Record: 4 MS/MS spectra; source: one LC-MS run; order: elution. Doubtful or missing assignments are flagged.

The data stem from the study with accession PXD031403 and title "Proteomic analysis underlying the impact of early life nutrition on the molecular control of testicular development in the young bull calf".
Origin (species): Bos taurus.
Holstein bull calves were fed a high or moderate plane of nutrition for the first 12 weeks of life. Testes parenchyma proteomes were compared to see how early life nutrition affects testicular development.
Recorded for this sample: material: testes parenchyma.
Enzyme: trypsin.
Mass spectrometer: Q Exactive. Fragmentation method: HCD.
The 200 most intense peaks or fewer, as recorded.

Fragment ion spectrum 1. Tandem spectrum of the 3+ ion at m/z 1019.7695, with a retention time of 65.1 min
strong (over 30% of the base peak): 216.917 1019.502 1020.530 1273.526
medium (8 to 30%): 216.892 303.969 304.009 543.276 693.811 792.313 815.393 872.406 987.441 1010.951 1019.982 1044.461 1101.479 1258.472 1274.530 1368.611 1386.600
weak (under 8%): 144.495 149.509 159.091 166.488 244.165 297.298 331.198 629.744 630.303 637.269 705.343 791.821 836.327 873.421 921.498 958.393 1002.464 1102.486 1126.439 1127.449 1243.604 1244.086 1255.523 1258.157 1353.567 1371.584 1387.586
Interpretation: QPGTSENENWDLNDALDGGGN(+0.98)GGGASPDSPK
Estimated confidence: 0.90
Next best: n/a
Calculated mass: 3056.2868 Da
Mass error: -0.0 ppm
Share of listed intensity explained: 37%
Bond coverage: 12 of 30
Organism: Bos taurus
Observed mass: 3056.287 Da
Order not shown by the fragments: Q1-L12, N13-A15, D17-G18, G23-A25, P27-D28, P30-K31
Marked peaks: 159.091 -> Imm-W | 244.165 -> y(2) | 331.198 -> y(3) | 543.276 -> y(5) | 630.303 -> y(6) | 637.269 -> y(15)(2+) | 693.811 -> y(16)(2+) | 815.393 -> y(9) | 872.406 -> y(10) | 987.441 -> y(11) | 1044.461 -> y(12) | 1101.479 -> y(13) | 1102.486 -> y(13)+i | 1126.439 -> b(10)-NH3 | 1127.449 -> b(10)-NH3+i | 1255.523 -> y(15)-H2O | 1273.526 -> y(15) | 1274.530 -> y(15)+i | 1353.567 -> b(12)-H2O | 1368.611 -> y(16)-H2O | 1371.584 -> b(12) | 1386.600 -> y(16)

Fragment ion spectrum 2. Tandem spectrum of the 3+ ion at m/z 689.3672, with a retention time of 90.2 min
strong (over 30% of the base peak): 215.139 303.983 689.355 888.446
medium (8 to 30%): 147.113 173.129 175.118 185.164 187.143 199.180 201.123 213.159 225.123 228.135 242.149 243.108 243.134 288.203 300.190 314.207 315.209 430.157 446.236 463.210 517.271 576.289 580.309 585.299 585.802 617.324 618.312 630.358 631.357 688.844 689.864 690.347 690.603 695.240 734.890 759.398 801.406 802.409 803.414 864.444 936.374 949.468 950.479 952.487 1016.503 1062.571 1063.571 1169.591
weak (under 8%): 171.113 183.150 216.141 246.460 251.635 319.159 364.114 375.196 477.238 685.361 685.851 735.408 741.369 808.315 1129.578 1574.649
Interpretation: ELLNQVSIPAHFVALN(+0.98)GDK
Estimated confidence: 0.75
Next best: n/a
Observed mass: 2065.080 Da
Marked peaks: 147.113 -> y(1) | 215.139 -> a(2) | 216.141 -> a(2)+i | 225.123 -> b(2)-H2O | 243.134 -> b(2) | 300.190 -> int(VSI) | 319.159 -> y(3) | 576.289 -> y(11)-H2O(2+) | 580.309 -> b(5)-H2O | 585.299 -> y(11)(2+) | 585.802 -> y(11)(2+)+i | 618.312 -> y(6) | 685.361 -> y(13)(2+) | 734.890 -> y(14)(2+) | 864.444 -> y(8) | 1169.591 -> y(11)

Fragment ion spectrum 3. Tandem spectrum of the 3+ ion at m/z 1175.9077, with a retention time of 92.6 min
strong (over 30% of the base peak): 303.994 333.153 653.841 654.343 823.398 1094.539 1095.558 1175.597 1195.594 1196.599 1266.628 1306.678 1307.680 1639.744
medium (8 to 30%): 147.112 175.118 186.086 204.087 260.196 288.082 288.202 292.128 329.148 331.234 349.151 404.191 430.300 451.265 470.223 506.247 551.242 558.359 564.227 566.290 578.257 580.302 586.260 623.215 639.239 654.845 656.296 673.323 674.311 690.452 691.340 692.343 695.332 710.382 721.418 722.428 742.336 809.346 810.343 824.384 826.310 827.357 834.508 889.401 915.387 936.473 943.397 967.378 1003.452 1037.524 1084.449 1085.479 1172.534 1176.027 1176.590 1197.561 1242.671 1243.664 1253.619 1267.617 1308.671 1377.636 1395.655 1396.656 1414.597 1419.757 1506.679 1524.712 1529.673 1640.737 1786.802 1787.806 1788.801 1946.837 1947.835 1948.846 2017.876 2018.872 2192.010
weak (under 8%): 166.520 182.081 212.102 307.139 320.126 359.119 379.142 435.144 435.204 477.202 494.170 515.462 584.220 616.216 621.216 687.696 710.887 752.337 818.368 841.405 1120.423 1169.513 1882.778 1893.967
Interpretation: GQYQTLSQDPNSLSNLDQDLPNNM(+15.99)IYQVAIK with an M+2 precursor
Estimated confidence: 0.75
Next best: GQYQTLSQDPNSLSNLDQDLP(+15.99)NNMIYQVAIK with an M+2 precursor (prob. 0.10)
Organism: Bos taurus
Observed mass: 3524.701 Da (M+2 peak)
Marked peaks (top candidate): 147.112 -> y(1) | 186.086 -> b(2) | 260.196 -> y(2) | 331.234 -> y(3) | 349.151 -> b(3) | 359.119 -> int(DQD) | 430.300 -> y(4) | 477.202 -> b(4) | 558.359 -> y(5) | 578.257 -> b(5) | 586.260 -> int(PNNM(+15.99)I) | 653.841 -> y(11)(2+) | 654.343 -> y(11)(2+)+i | 654.845 -> y(11)(2+)+2i | 673.323 -> b(6)-H2O | 674.311 -> b(6)-NH3 | 691.340 -> b(6) | 692.343 -> b(6)+i | 710.382 -> y(12)(2+) | 710.887 -> y(12)(2+)+i | 721.418 -> y(6) | 722.428 -> y(6)+i | 834.508 -> y(7) | 889.401 -> b(8)-NH3 | 1003.452 -> b(9)-H2O | 1037.524 -> y(18)-H2O(2+) | 1094.539 -> y(19)-NH3(2+) | 1242.671 -> y(11)-CH4SO | 1243.664 -> y(11)-CH4SO+i | 1306.678 -> y(11) | 1307.680 -> y(11)+i | 1419.757 -> y(12)

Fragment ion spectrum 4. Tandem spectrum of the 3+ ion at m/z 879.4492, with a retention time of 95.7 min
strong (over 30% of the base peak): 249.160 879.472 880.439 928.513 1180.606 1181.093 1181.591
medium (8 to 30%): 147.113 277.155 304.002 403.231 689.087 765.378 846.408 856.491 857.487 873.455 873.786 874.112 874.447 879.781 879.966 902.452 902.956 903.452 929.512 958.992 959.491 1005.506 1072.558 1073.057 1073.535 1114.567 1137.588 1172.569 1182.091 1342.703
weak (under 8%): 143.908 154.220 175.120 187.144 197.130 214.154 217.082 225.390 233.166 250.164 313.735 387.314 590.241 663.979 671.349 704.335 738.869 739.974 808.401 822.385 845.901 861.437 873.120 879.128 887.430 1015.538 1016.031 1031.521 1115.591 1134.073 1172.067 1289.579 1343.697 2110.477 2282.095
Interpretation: YISENLIIN(+0.98)TDELGRDC(+57.02)LINAAK
Estimated confidence: 0.70
Next best: n/a
Observed mass: 2635.326 Da
Marked peaks: 147.113 -> y(1) | 217.082 -> int(SE) | 249.160 -> a(2) | 250.164 -> a(2)+i | 277.155 -> b(2) | 403.231 -> y(4) | 671.349 -> y(12)-H2O(2+) | 887.430 -> y(8)-NH3 | 902.452 -> y(16)(2+) | 902.956 -> y(16)(2+)+i | 903.452 -> y(16)(2+)+2i | 928.513 -> b(8)-H2O | 929.512 -> b(8)-H2O+i | 958.992 -> y(17)(2+) | 959.491 -> y(17)(2+)+i | 1015.538 -> y(18)(2+) | 1016.031 -> y(18)(2+)+i | 1072.558 -> y(19)(2+) | 1073.057 -> y(19)(2+)+i | 1180.606 -> y(21)(2+)